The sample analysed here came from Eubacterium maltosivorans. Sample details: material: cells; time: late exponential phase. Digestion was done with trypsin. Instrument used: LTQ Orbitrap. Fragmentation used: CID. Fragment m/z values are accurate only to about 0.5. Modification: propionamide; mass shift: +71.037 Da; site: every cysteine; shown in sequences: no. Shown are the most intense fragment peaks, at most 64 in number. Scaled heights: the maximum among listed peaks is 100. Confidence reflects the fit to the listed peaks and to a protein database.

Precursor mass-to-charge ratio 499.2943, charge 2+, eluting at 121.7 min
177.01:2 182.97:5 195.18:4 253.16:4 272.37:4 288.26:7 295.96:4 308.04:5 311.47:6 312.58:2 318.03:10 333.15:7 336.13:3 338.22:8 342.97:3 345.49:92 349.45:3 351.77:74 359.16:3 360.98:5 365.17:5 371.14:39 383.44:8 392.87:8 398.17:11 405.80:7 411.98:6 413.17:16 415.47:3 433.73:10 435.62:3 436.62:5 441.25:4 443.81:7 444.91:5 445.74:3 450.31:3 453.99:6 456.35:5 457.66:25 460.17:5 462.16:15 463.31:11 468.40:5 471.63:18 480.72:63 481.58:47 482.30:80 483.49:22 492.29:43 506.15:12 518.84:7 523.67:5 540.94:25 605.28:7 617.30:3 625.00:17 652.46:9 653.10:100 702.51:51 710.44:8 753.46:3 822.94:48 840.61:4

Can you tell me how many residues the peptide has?
9 residues.

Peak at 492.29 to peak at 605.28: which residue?
Subtraction gives 112.99, which matches the residue mass of leucine or isoleucine (L/I) (113.08).

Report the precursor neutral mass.
First m/z − 1.00728, then × 2: 996.574 Da.

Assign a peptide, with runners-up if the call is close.
[Gln->pyro-Glu]-QALPLFGLR (99%)

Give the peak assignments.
{"y2": 288.26, "y4": 492.29, "y5": 605.28, "y6": 702.51, "y6^2": 351.77, "b2": 182.97, "b3": 295.96, "b5": 506.15, "b6": 653.10, "b7": 710.44}

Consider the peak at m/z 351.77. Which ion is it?
The signal at m/z 351.77 is annotated y6^2: the last 6 residues (PLFGLR), charge 2+.

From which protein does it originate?
Acetyl-CoA synthase subunit gamma (CPZ25_018695, A0A4V1GMH0), residues 300 to 308.